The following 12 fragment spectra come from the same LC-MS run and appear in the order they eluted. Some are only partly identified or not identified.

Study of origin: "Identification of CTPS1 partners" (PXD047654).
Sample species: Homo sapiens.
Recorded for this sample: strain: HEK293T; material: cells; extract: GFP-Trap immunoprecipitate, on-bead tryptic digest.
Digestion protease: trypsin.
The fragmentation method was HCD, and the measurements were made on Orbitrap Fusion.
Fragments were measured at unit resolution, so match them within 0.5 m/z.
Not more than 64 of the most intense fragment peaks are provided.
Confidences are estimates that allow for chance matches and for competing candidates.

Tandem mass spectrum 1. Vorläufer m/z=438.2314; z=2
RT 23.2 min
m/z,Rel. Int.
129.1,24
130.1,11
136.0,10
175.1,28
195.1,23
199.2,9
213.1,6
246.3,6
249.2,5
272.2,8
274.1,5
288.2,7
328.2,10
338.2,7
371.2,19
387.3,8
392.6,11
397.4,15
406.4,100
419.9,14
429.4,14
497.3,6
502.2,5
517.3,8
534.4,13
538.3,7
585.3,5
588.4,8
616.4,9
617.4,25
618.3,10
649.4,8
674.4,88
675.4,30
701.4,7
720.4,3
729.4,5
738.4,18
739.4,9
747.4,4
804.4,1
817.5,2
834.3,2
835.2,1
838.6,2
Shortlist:
  ACIHYLR (prob. 0.90)
  HGM[Oxidation]FLVR (prob. 0.05)
Modified residues: none
Calculated mass: 874.4483 Da
Precursor error: -0.1 ppm
Bond coverage: 0 of 6
Assignments for the first candidate: 175.1 b2+ or y1+ | 588.4 y4+ or b5+ | 429.4 parent-H2O++ | 136.0 immonium Y

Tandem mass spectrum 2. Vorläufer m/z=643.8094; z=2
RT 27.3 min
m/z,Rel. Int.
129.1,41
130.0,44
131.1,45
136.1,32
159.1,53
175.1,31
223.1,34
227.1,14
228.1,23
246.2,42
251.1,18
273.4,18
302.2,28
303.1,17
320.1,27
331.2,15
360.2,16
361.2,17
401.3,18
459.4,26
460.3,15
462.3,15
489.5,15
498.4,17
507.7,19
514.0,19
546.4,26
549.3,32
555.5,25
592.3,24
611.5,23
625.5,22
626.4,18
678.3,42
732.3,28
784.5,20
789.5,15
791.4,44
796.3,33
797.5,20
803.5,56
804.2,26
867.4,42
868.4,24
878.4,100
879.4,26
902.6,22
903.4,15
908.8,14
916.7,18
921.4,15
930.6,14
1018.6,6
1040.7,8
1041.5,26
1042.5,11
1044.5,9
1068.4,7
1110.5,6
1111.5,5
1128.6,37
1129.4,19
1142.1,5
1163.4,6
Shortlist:
  SASYSLESTDVK (prob. 0.99)
Modified residues: none
Calculated mass: 1285.6038 Da
Precursor error: +0.4 ppm
Bond coverage: 9 of 11
Assignments: 246.2 y2+ | 361.2 y3+ | 462.3 y4+ | 549.3 y5+ | 678.3 y6+ | 791.4 y7+ | 878.4 y8+ | 1041.5 y9+ | 1128.6 y10+ | 159.1 b2+ | 129.1 y1-H2O+ | 1110.5 y10-H2O+ | 228.1 b3-H2O+ | 131.1 a2+ | 136.1 immonium Y | 879.4 y8+ M+1 | 1042.5 y9+ M+1 | 1129.4 y10+ M+1

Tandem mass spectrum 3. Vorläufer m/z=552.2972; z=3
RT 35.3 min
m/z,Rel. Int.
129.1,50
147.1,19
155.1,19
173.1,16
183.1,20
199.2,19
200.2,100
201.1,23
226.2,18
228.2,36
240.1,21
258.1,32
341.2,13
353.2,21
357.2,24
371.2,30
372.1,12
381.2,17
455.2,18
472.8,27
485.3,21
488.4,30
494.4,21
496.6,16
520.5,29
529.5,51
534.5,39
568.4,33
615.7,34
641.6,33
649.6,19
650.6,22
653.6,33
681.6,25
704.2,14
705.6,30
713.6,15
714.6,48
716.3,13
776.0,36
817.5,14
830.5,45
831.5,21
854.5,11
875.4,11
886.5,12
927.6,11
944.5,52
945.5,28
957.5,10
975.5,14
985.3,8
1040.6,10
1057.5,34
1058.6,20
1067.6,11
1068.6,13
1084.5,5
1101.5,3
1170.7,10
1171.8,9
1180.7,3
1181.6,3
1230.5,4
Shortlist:
  NLEQILNGGESPKQK (prob. 0.99)
Modified residues: none
Calculated mass: 1653.8686 Da
Precursor error: +0.7 ppm
Bond coverage: 9 of 14
Assignments: 147.1 y1+ | 716.3 y6+ | 830.5 y8+ | 944.5 y9+ | 472.8 y9++ | 1057.5 y10+ | 529.5 y10++ | 1170.7 y11+ | 714.6 y13++ | 228.2 b2+ | 357.2 b3+ | 485.3 b4+ | 1068.6 b10+ | 129.1 y1-H2O+ | 520.5 y10-H2O++ | 705.6 y13-H2O++ | 200.2 a2+ | 831.5 y8+ M+1 | 945.5 y9+ M+1 | 1058.6 y10+ M+1 | 1171.8 y11+ M+1

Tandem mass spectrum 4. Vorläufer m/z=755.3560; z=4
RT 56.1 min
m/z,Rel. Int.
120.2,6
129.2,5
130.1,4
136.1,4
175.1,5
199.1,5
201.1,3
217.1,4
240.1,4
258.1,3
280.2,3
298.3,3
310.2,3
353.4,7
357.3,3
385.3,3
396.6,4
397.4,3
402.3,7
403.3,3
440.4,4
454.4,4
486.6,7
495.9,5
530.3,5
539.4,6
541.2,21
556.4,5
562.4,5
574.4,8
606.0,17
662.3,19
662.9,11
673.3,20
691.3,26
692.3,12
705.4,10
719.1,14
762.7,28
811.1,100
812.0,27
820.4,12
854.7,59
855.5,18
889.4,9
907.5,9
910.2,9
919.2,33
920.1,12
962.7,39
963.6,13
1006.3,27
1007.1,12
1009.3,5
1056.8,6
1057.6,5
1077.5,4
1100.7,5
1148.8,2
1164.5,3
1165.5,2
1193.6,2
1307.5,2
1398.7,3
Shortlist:
  TYHGDVFSTSSESPSIISSESDFRQVR (prob. 0.99)
Modified residues: none
Calculated mass: 3017.4003 Da
Precursor error: -1.8 ppm
Bond coverage: 15 of 26
Assignments: 175.1 y1+ | 705.4 y5+ | 353.4 y5++ | 907.5 y7+ | 562.4 y9++ | 606.0 y10++ | 662.3 y11++ | 719.1 y12++ | 762.7 y13++ | 811.1 y14++ | 854.7 y15++ | 919.2 y16++ | 962.7 y17++ | 1006.3 y18++ | 574.4 b5+ | 673.3 b6+ | 1398.7 b13+ | 385.3 y3-NH3+ | 1193.6 y10-NH3+ | 889.4 b8-H2O+ | 1077.5 b10-H2O+ | 541.2 y14+++ or y4-NH3+ | 820.4 b7+ or y6+ | 120.2 immonium F | 136.1 immonium Y

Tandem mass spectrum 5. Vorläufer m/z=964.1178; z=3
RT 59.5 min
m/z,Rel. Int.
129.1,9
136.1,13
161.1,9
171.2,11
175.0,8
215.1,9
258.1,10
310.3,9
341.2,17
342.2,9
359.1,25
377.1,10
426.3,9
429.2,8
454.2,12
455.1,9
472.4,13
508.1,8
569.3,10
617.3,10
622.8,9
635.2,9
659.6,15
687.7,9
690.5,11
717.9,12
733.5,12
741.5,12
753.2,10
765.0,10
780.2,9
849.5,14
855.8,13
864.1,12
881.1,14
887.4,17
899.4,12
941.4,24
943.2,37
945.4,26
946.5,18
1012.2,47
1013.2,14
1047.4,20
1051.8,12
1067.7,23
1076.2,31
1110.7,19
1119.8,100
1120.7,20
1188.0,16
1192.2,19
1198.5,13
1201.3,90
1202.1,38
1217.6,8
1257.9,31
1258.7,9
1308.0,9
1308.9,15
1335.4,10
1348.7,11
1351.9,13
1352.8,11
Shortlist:
  STSTLYSQFQTAESENRSYEGTLYK (prob. 0.90)
Modified residues: none
Calculated mass: 2889.3305 Da
Precursor error: +0.4 ppm
Bond coverage: 9 of 24
Assignments: 310.3 y2+ | 1012.2 y17++ | 1076.2 y18++ | 717.9 y18+++ | 1119.8 y19++ | 1201.3 y20++ | 1257.9 y21++ | 1308.0 y22++ | 1351.9 y23++ | 377.1 b4+ | 508.1 b9++ | 129.1 y1-H2O+ | 1192.2 y20-H2O++ | 171.2 b2-H2O+ | 258.1 b3-H2O+ | 359.1 b4-H2O+ | 635.2 b6-H2O+ | 161.1 a2+ | 136.1 immonium Y

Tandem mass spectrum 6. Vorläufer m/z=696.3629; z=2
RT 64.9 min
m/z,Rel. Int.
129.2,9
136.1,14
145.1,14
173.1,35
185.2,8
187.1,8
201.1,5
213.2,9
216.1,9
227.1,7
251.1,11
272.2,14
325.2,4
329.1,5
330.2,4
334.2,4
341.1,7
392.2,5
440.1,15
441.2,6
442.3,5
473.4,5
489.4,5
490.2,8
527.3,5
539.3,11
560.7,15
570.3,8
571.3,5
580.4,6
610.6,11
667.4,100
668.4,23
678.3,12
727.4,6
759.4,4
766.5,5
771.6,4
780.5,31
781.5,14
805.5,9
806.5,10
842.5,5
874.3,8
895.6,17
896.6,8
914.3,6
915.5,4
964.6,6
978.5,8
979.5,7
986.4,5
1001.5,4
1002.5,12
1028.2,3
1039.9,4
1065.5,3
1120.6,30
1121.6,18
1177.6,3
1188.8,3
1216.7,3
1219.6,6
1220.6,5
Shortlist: no reliable match

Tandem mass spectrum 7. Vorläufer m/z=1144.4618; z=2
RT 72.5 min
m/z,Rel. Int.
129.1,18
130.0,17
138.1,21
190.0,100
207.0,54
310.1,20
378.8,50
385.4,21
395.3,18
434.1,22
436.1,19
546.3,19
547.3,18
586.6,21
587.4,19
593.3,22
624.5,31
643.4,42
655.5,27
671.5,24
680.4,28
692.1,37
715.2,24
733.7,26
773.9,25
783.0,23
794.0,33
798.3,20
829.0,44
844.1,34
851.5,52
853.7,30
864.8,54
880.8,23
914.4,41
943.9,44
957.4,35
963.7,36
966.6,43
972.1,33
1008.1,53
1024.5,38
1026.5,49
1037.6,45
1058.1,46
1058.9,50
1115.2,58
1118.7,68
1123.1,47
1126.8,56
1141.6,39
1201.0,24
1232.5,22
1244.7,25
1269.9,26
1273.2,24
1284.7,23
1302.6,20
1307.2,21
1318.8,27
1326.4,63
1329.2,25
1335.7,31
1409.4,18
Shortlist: none found

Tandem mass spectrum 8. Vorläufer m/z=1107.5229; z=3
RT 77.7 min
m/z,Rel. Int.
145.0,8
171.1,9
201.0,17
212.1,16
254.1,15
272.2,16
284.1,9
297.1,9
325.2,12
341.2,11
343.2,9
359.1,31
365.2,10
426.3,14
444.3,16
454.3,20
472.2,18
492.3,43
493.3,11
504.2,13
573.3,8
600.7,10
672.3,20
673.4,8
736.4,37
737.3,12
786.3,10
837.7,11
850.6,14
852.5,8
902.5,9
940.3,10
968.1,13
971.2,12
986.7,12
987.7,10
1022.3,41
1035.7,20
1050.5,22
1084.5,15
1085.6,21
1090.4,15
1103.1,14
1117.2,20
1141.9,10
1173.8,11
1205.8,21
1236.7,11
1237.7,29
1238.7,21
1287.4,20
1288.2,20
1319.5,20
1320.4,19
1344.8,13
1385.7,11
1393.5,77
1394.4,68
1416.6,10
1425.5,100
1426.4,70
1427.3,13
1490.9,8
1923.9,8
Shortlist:
  IGTAEPDYGALYEGRNPGFYVEANPM[Oxidation]PTFK (prob. 0.99)
Modified residues: oxidation on M26
Calculated mass: 3319.5496 Da
Precursor error: -0.8 ppm
Bond coverage: 13 of 29
Assignments: 492.3 y4+ | 736.4 y6+ | 1050.5 y9+ | 971.2 y17++ | 1035.7 y18++ | 1117.2 y19++ | 1173.8 y20++ | 1237.7 y22++ | 1319.5 y23++ | 1425.5 y25++ | 171.1 b2+ | 272.2 b3+ | 343.2 b4+ | 472.2 b5+ | 1923.9 y17-NH3+ | 254.1 b3-H2O+ | 325.2 b4-H2O+ | 454.3 b5-H2O+ | 444.3 a5+ | 493.3 y4+ M+1 | 737.3 y6+ M+1

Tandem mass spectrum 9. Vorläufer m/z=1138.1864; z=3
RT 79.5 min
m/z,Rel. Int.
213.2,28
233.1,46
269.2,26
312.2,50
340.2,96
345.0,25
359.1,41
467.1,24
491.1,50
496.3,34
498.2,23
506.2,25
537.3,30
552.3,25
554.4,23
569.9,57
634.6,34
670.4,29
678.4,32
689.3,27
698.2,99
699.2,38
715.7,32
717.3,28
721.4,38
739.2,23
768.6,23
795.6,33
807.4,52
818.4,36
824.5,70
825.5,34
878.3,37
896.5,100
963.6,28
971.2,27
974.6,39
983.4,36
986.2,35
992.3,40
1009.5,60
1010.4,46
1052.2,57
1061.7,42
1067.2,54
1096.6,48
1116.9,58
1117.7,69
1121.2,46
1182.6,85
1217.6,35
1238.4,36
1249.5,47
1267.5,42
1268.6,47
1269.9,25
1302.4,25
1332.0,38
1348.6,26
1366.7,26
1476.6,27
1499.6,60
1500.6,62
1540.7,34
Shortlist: no reliable match

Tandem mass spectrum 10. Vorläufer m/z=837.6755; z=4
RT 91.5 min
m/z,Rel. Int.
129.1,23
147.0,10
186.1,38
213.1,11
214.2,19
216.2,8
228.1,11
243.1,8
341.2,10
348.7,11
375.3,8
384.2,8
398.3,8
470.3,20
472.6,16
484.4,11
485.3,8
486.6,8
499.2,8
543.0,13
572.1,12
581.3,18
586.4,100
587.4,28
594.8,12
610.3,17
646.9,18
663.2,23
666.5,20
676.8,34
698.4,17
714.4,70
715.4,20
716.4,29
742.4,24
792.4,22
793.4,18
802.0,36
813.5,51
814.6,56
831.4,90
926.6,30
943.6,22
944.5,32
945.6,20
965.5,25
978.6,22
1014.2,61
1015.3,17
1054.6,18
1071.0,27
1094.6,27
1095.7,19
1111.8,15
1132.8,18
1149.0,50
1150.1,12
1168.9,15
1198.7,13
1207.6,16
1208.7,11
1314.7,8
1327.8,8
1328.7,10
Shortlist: unassigned

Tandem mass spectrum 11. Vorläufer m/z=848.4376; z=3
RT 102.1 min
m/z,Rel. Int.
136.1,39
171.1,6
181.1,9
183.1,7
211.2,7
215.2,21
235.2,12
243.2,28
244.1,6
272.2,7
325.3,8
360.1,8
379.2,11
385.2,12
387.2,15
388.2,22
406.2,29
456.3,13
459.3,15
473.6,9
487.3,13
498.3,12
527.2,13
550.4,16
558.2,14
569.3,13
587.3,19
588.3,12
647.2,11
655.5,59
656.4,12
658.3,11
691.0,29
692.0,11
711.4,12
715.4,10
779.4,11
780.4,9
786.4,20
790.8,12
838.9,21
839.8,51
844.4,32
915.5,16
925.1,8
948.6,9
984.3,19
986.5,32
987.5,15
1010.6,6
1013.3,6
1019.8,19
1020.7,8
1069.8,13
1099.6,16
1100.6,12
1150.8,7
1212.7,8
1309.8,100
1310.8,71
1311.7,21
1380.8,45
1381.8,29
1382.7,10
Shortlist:
  ELVDIFVVGQQCPLFEVPGPNSR (prob. 0.70)
Assignments: 1212.7 y11+ | 658.3 y12++ | 786.4 y14++ | 243.2 b2+ | 915.5 b8+ | 715.4 b13++ | 456.3 y4-NH3+ | 215.2 a2+

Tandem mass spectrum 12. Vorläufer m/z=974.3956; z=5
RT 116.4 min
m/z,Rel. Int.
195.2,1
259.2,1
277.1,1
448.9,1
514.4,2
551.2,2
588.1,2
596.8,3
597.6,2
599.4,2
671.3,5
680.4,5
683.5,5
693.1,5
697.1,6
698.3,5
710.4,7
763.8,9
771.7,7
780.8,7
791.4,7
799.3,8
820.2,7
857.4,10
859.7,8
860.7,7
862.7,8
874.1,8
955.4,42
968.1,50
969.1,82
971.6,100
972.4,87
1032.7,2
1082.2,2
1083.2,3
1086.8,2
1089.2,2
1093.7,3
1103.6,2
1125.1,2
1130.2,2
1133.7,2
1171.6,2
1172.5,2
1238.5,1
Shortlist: not identified